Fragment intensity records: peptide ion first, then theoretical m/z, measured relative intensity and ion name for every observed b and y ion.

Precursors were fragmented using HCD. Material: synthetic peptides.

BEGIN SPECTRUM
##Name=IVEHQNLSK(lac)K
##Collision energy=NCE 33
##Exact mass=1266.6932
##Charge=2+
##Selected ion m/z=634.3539
| m/z | Height | label |
| :-: | :-: | :-: |
| 147.113 | 72 | y(1) |
| 434.261 | 74 | y(3) |
| 463.756 | 97 | y(7)^2 |
| 577.812 | 100 | y(9)^2 |
| 926.505 | 72 | y(7) |
| 1055.548 | 85 | y(8) |
END SPECTRUM

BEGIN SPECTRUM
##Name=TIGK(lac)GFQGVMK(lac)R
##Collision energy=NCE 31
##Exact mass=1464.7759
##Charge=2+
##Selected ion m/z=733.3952
| m/z | Height | label |
| :-: | :-: | :-: |
| 175.119 | 60 | y(1) |
| 215.139 | 43 | b(2) |
| 272.160 | 14 | b(3) |
| 338.687 | 1 | b(6)^2 |
| 375.235 | 18 | y(2) |
| 472.277 | 11 | b(4) |
| 497.761 | 3 | y(8)^2 |
| 506.276 | 24 | y(3) |
| 597.819 | 8 | y(9)^2 |
| 605.344 | 16 | y(4) |
| 626.329 | 5 | y(10)^2 |
| 662.365 | 39 | y(5) |
| 676.366 | 4 | b(6) |
| 682.871 | 6 | y(11)^2 |
| 790.424 | 30 | y(6) |
| 804.425 | 3 | b(7) |
| 937.492 | 25 | y(7) |
| 994.514 | 100 | y(8) |
| 1091.555 | 1 | b(10) |
| 1194.630 | 13 | y(9) |
| 1251.651 | 58 | y(10) |
| 1364.735 | 2 | y(11) |
END SPECTRUM

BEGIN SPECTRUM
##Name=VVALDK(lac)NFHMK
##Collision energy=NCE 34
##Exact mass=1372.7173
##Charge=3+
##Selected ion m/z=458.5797
| m/z | Height | label |
| :-: | :-: | :-: |
| 147.113 | 36 | y(1) |
| 199.144 | 36 | b(2) |
| 270.181 | 7 | b(3) |
| 278.153 | 25 | y(2) |
| 415.212 | 42 | y(3) |
| 438.723 | 15 | y(6)^2 |
| 496.237 | 19 | y(7)^2 |
| 552.779 | 19 | y(8)^2 |
| 562.281 | 24 | y(4) |
| 588.297 | 13 | y(9)^2 |
| 614.313 | 4 | b(10)^2 |
| 676.324 | 36 | y(5) |
| 876.440 | 36 | y(6) |
| 991.467 | 100 | y(7) |
| 1104.551 | 12 | y(8) |
| 1175.588 | 4 | y(9) |
END SPECTRUM

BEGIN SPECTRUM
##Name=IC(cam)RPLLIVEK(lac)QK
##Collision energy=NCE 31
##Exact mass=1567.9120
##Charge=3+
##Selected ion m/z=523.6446
| m/z | Height | label |
| :-: | :-: | :-: |
| 138.089 | 3 | y(2)^2 |
| 147.113 | 36 | y(1) |
| 215.615 | 27 | b(3)^2 |
| 275.171 | 22 | y(2) |
| 352.203 | 14 | y(5)^2 |
| 433.768 | 5 | b(7)^2 |
| 465.287 | 6 | y(7)^2 |
| 475.287 | 46 | y(3) |
| 547.823 | 3 | b(9)^2 |
| 604.330 | 77 | y(4) |
| 648.406 | 9 | y(10)^2 |
| 703.398 | 100 | y(5) |
| 753.444 | 1 | b(6) |
| 816.483 | 44 | y(6) |
| 929.567 | 5 | y(7) |
END SPECTRUM

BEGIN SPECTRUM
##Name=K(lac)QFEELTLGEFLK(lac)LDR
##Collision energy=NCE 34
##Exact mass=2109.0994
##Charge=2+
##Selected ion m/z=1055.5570
| m/z | Height | label |
| :-: | :-: | :-: |
| 175.119 | 96 | y(1) |
| 290.146 | 45 | y(2) |
| 329.182 | 82 | b(2) |
| 476.250 | 29 | b(3) |
| 603.346 | 15 | y(4) |
| 716.430 | 21 | y(5) |
| 754.388 | 15 | b(12)^2 |
| 863.499 | 17 | y(6) |
| 992.541 | 12 | y(7) |
| 1049.563 | 100 | y(8) |
| 1162.647 | 47 | y(9) |
| 1263.694 | 67 | y(10) |
| 1376.778 | 38 | y(11) |
| 1505.821 | 25 | y(12) |
| 1634.864 | 23 | y(13) |
| 1781.932 | 24 | y(14) |
END SPECTRUM

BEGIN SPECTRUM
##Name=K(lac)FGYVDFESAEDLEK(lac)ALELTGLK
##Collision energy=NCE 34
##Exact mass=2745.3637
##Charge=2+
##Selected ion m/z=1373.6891
| m/z | Height | label |
| :-: | :-: | :-: |
| 147.113 | 26 | y(1) |
| 260.197 | 13 | y(2) |
| 317.218 | 19 | y(3) |
| 348.192 | 59 | b(2) |
| 405.213 | 100 | b(3) |
| 418.266 | 42 | y(4) |
| 531.350 | 44 | y(5) |
| 568.277 | 30 | b(4) |
| 660.393 | 24 | y(6) |
| 773.477 | 32 | y(7) |
| 844.514 | 28 | y(8) |
| 1044.630 | 28 | y(9) |
| 1286.757 | 17 | y(11) |
END SPECTRUM

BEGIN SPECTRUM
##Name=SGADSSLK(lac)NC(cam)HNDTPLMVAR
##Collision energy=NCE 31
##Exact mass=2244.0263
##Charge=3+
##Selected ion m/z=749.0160
| m/z | Height | label |
| :-: | :-: | :-: |
| 145.061 | 100 | b(2) |
| 175.119 | 55 | y(1) |
| 216.098 | 58 | b(3) |
| 238.636 | 2 | y(4)^2 |
| 246.156 | 19 | y(2) |
| 331.125 | 55 | b(4) |
| 343.705 | 15 | y(6)^2 |
| 345.224 | 15 | y(3) |
| 418.157 | 12 | b(5) |
| 476.265 | 11 | y(4) |
| 505.189 | 4 | b(6) |
| 577.293 | 14 | y(10)^2 |
| 589.349 | 4 | y(5) |
| 618.273 | 7 | b(7) |
| 686.402 | 55 | y(6) |
| 729.799 | 1 | b(13)^2 |
| 787.449 | 23 | y(7) |
| 818.389 | 5 | b(8) |
| 902.476 | 18 | y(8) |
| 1035.965 | 15 | b(19)^2 |
| 1079.504 | 4 | y(19)^2 |
| 1153.578 | 14 | y(10) |
| 1313.609 | 3 | y(11) |
| 1427.652 | 2 | y(12) |
END SPECTRUM

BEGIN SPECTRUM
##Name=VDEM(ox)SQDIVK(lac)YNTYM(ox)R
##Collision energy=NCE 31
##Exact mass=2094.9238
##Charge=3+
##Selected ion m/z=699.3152
| m/z | Height | label |
| :-: | :-: | :-: |
| 175.119 | 92 | y(1) |
| 215.103 | 40 | b(2) |
| 293.636 | 5 | y(4)^2 |
| 322.154 | 14 | y(2) |
| 344.145 | 15 | b(3) |
| 432.189 | 24 | y(6)^2 |
| 485.218 | 59 | y(3) |
| 491.181 | 26 | b(4) |
| 532.247 | 32 | y(7)^2 |
| 578.213 | 1 | b(5) |
| 581.782 | 15 | y(8)^2 |
| 586.265 | 63 | y(4) |
| 706.271 | 22 | b(6) |
| 806.364 | 25 | b(13)^2 |
| 821.298 | 94 | b(7) |
| 863.372 | 100 | y(6) |
| 934.382 | 22 | b(8) |
| 1033.451 | 8 | b(9) |
| 1063.488 | 56 | y(7) |
| 1162.556 | 17 | y(8) |
| 1518.726 | 3 | y(11) |
END SPECTRUM

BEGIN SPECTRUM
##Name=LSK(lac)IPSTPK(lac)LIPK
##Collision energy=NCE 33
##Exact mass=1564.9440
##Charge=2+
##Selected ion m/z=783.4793
| m/z | Height | label |
| :-: | :-: | :-: |
| 147.113 | 7 | y(1) |
| 201.123 | 3 | b(2) |
| 244.166 | 11 | y(2) |
| 357.250 | 3 | y(3) |
| 401.239 | 45 | b(3) |
| 470.334 | 2 | y(4) |
| 514.324 | 6 | b(4) |
| 526.821 | 4 | y(9)^2 |
| 583.363 | 1 | y(10)^2 |
| 767.503 | 11 | y(6) |
| 868.550 | 3 | y(7) |
| 955.582 | 4 | y(8) |
| 1052.635 | 100 | y(9) |
| 1165.719 | 9 | y(10) |
END SPECTRUM

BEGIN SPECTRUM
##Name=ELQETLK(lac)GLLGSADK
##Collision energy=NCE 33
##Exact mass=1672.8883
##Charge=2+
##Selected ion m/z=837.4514
| m/z | Height | label |
| :-: | :-: | :-: |
| 147.113 | 13 | y(1) |
| 243.134 | 7 | b(2) |
| 262.140 | 14 | y(2) |
| 333.177 | 11 | y(3) |
| 371.193 | 12 | b(3) |
| 420.209 | 14 | y(4) |
| 477.230 | 54 | y(5) |
| 480.772 | 3 | y(9)^2 |
| 500.235 | 5 | b(4) |
| 590.314 | 36 | y(6) |
| 601.283 | 4 | b(5) |
| 703.398 | 13 | y(7) |
| 760.420 | 100 | y(8) |
| 914.483 | 2 | b(7) |
| 960.536 | 68 | y(9) |
| 971.504 | 3 | b(8) |
| 1073.620 | 34 | y(10) |
| 1084.589 | 2 | b(9) |
| 1174.668 | 42 | y(11) |
| 1303.710 | 32 | y(12) |
| 1431.769 | 6 | y(13) |
END SPECTRUM